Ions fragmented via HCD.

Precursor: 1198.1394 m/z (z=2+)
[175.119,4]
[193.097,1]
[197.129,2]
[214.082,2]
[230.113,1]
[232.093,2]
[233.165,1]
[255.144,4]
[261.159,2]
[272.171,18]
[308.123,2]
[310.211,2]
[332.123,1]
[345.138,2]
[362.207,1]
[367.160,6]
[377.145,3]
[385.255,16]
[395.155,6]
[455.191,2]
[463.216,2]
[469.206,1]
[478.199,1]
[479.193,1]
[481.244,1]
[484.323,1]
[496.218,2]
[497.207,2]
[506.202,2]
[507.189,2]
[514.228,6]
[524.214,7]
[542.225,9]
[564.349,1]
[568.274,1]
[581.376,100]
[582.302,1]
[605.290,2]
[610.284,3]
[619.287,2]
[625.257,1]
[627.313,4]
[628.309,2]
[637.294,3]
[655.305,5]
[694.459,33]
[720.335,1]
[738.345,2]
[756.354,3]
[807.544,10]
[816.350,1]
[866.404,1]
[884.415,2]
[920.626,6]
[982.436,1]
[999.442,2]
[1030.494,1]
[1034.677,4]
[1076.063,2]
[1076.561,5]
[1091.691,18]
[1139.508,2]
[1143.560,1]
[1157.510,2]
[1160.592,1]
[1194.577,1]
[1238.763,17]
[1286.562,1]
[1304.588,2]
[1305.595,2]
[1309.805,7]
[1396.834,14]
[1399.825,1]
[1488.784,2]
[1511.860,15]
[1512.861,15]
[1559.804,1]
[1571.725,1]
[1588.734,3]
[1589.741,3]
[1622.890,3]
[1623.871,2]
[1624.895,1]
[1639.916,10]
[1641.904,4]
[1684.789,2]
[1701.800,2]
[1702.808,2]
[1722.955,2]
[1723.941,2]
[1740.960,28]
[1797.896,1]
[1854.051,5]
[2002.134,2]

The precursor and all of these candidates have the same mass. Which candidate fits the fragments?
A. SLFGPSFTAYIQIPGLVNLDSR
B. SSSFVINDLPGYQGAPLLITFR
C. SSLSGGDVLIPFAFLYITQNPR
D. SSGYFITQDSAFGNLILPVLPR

D
b and y ions matched to peaks: 1 for A, 1 for B, 2 for C and 28 for D.

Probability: 99%
Annotated peaks: {"y1": 175.119, "internal-PV": 197.129, "b3-H2O": 214.082, "internal-TQ": 230.113, "b3": 232.093, "internal-FI-CO": 233.165, "y2-NH3": 255.144, "internal-FI": 261.159, "y2": 272.171, "internal-SGY": 308.123, "internal-LPV": 310.211, "internal-TQD": 345.138, "internal-FIT": 362.207, "a4": 367.160, "b4-H2O": 377.145, "y3": 385.255, "b4": 395.155, "internal-SGYF": 455.191, "internal-GYFI": 481.244, "y4": 484.323, "a5": 514.228, "b5-H2O": 524.214, "b5": 542.225, "y5-NH3": 564.349, "y5": 581.376, "a6": 627.313, "b6-H2O": 637.294, "b6": 655.305, "y6": 694.459, "b7-H2O": 738.345, "b7": 756.354, "y7": 807.544, "b8-H2O": 866.404, "b8": 884.415, "y8": 920.626, "b9": 999.442, "y9": 1034.677, "y10": 1091.691, "b11-H2O": 1139.508, "b11": 1157.510, "y11": 1238.763, "b12-H2O": 1286.562, "b12": 1304.588, "b12 M+1": 1305.595, "y12": 1309.805, "y13": 1396.834, "y14": 1511.860, "y14 M+1": 1512.861, "b15": 1588.734, "b15 M+1": 1589.741, "y15-NH3": 1622.890, "y15": 1639.916, "b16-NH3": 1684.789, "b16": 1701.800, "b16 M+1": 1702.808, "y16-H2O": 1722.955, "y16-NH3": 1723.941, "y16": 1740.960, "y17": 1854.051}